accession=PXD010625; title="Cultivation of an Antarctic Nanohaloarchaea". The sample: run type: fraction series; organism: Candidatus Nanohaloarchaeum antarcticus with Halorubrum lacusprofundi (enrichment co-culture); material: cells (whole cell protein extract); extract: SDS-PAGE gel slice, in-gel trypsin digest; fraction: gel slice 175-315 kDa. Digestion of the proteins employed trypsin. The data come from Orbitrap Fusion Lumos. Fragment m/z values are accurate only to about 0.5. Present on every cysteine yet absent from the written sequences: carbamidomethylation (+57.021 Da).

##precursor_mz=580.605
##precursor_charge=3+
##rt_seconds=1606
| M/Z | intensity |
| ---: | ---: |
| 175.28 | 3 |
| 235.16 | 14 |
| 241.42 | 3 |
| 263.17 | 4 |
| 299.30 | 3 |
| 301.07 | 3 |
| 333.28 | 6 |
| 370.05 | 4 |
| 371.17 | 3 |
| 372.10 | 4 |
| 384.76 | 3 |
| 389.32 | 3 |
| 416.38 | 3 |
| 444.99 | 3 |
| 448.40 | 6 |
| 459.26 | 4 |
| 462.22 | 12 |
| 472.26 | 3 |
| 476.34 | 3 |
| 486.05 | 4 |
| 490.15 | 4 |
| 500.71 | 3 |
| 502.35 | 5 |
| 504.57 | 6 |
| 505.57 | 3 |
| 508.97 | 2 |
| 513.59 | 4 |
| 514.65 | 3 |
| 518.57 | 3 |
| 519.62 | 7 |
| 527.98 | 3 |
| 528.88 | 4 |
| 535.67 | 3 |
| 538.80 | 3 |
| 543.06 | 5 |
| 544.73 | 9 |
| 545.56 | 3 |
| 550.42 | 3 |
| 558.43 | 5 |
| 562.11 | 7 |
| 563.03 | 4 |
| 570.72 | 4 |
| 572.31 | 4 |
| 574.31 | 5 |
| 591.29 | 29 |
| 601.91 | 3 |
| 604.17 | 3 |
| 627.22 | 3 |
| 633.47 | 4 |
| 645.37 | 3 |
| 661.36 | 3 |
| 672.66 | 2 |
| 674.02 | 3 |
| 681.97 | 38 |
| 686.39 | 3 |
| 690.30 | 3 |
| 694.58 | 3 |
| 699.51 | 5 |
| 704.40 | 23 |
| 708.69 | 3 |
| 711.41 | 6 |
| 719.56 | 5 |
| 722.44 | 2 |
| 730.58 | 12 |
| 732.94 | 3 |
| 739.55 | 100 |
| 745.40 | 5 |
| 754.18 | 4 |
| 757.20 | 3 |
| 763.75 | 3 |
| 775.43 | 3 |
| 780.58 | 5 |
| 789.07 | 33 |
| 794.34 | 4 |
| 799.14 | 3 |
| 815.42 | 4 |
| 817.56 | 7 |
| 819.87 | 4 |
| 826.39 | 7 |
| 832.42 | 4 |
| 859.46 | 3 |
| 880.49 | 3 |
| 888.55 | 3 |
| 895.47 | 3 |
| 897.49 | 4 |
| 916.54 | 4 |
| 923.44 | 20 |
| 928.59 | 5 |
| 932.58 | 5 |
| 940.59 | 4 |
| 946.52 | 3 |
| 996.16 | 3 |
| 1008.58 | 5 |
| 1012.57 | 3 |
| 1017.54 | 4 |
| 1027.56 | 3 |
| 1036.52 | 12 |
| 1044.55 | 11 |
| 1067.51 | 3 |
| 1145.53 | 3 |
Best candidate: YVDNRDCILEEGTR
Certainty: 0.99
Modifications: only the fixed ones | Theoretical neutral mass: 1738.7944 Da | Intensity explained: 49% | Cleavages seen: 7 of 13 | Neutral mass: 1738.793 Da | Order not shown by the fragments: N4-C7, G12-R14
What each peak is:
235.16	a2
263.17	b2
333.28	y3
462.22	y4 or b7++
591.29	y5
681.97	y11++
686.39	y6-H2O
704.40	y6
730.58	y12-H2O++
739.55	y12++
745.40	b6-H2O
789.07	y13++
817.56	y7
923.44	b7
1036.52	b8